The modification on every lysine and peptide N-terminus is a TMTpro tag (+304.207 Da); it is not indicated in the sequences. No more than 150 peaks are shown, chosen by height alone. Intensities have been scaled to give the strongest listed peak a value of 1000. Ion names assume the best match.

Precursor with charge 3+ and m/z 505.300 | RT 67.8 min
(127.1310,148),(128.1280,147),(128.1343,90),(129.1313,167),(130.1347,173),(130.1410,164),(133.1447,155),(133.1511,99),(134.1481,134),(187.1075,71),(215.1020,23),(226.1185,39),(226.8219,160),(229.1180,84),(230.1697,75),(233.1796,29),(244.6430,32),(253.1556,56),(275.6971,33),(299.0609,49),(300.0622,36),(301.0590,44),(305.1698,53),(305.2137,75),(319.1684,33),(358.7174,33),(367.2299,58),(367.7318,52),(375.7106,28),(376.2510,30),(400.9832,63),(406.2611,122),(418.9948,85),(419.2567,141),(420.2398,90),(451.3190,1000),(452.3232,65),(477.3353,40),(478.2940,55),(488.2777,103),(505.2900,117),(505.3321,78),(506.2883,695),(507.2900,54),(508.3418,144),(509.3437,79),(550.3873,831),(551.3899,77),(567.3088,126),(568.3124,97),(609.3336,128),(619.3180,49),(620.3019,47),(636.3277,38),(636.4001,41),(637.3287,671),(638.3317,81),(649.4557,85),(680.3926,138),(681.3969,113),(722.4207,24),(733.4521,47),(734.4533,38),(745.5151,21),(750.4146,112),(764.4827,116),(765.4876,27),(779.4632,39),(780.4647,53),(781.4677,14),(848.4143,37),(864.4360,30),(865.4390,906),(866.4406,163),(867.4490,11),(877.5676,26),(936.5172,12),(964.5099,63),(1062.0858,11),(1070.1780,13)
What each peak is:
127.1310	reporter ion
128.1280	reporter ion
128.1343	reporter ion
129.1313	reporter ion
130.1347	reporter ion
130.1410	reporter ion
133.1447	reporter ion
133.1511	reporter ion
134.1481	reporter ion
187.1075	int DV-CO
215.1020	int DV
229.1180	int LD
275.6971	y2²⁺
305.2137	whole tag
419.2567	b1
451.3190	y1
452.3232	y1+i
478.2940	a2
488.2777	b2-H2O
550.3873	y2
551.3899	y2+i
609.3336	a3
619.3180	b3-H2O
620.3019	b3-NH3
637.3287	b3
638.3317	b3+i
649.4557	y3
722.4207	a4
750.4146	b4
764.4827	y4
765.4876	y4+i
848.4143	b5-NH3
865.4390	b5
866.4406	b5+i
867.4490	b5+2i
877.5676	y5
936.5172	a6
964.5099	b6
Sequence: NSMLDVVK, 0.99
Modified residues: only the fixed ones; Elemental formula: C54[13C]14H118N12[15N]4O19S; Theoretical neutral mass: 1512.8831 Da; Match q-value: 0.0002; Protein's organism: Bdellovibrio bacteriovorus; Measured neutral mass: 1512.878 Da; Residues the ladder does not order: S2-M3

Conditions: The material is from Bdellovibrio bacteriovorus HD100. The sample: strain: HD100 and K-12 MG1655; material: cell pellet; genotype: wild type; medium: Ca/HEPES buffer. The protease used was trypsin. Data were collected on Orbitrap Fusion Lumos.